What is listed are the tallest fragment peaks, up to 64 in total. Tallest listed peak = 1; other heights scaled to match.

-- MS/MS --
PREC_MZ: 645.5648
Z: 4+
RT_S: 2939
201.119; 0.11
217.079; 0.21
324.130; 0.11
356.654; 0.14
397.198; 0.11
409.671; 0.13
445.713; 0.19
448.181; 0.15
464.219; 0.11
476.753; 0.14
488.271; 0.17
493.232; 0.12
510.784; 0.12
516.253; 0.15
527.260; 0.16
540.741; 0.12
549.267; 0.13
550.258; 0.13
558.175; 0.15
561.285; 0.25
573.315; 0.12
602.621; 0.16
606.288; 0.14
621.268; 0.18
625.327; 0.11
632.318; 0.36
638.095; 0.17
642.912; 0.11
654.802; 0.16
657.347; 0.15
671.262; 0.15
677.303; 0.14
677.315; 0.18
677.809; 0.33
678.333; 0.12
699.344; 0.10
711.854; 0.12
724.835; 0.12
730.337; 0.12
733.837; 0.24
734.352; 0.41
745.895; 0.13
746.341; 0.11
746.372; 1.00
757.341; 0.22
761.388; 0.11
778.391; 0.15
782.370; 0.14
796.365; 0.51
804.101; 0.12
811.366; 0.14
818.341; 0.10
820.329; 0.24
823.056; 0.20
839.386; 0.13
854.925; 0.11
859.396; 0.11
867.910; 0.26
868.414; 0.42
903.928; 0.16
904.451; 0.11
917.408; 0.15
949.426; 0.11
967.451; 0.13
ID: IC(+57.02)MHEFVIDAHLPNGVNAEDVAK
Conf.: 0.99
Modified residues: carbamidomethylation on C2
Monoisotopic mass: 2578.2308 Da
Cleavages seen: 11 of 22
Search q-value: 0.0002
From protein: glycine dehydrogenase (aminomethyl-transferring) (NEF87_002433, A0ABY6HRK8)
Location: 374-396
Fragment assignments: 201.119 [y2-NH3+], 324.130 [int. DAH], 409.671 [b6++], 558.175 [int. C(+57.02)MHE], 561.285 [y5+], 632.318 [y6+], 671.262 [b5+], 677.303 [b11++], 724.835 [b12-H2O++], 733.837 [b12++], 746.372 [y7+], 782.370 [b13++], 818.341 [b6+], 839.386 [b14++], 859.396 [b15-NH3++], 867.910 [b15++], 868.414 [b15++ isotope], 917.408 [b7+]

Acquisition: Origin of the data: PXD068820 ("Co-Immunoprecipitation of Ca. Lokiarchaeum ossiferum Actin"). Source organism: Candidatus Lokiarchaeum ossiferum. Sample conditions: material: formaldehyde-crosslinked cell lysate; treatment: anti-Lokiactin antibody pull-down; extract: immunoprecipitation, on-bead digest. Enzyme used for proteolysis: trypsin. Recorded on timsTOF HT.